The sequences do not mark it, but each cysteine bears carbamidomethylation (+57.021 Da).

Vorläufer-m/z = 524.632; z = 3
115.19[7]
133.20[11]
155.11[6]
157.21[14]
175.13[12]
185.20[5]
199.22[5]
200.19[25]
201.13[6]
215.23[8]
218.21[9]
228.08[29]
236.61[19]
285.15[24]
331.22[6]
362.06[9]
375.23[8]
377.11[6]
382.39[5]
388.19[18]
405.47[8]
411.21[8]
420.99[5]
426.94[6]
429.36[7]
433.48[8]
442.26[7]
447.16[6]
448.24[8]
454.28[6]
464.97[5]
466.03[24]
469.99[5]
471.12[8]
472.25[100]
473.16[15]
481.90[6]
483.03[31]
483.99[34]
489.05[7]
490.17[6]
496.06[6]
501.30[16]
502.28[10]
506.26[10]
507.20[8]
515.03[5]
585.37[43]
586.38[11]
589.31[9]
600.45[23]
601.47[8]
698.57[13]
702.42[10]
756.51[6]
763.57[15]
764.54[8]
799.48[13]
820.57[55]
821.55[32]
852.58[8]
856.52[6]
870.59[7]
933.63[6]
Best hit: NLDVFLATILPAER
Confidence in the match: 99%
Competing matches: none found
Calculated mass: 1570.8719 Da; Backbone bonds with an ion: 10 of 13; Precursor neutral mass: 1570.874 Da
Marked peaks: 472.25 = y4; 585.37 = y5; 228.08 = b2; 200.19 = a2; 236.61 = y4(2+); 473.16 = y4 isotope; 157.21 = y1-18; 698.57 = y6; 799.48 = y7; 175.13 = y1; 586.38 = y5 isotope; 702.42 = b6; 589.31 = b5; 375.23 = y3; 442.26 = b4; 870.59 = y8; 856.52 = b8-18; 454.28 = y4-18

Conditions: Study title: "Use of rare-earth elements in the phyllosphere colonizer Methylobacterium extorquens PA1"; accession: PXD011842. Derived from Methylorubrum extorquens PA1. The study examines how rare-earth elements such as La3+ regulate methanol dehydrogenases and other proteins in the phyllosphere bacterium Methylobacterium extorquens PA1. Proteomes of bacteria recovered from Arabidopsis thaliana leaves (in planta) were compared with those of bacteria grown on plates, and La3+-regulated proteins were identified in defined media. Proteolytic enzyme: trypsin. Which instrument and fragmentation? Orbitrap Fusion and HCD. MS2 resolution: low (0.5 m/z tolerance).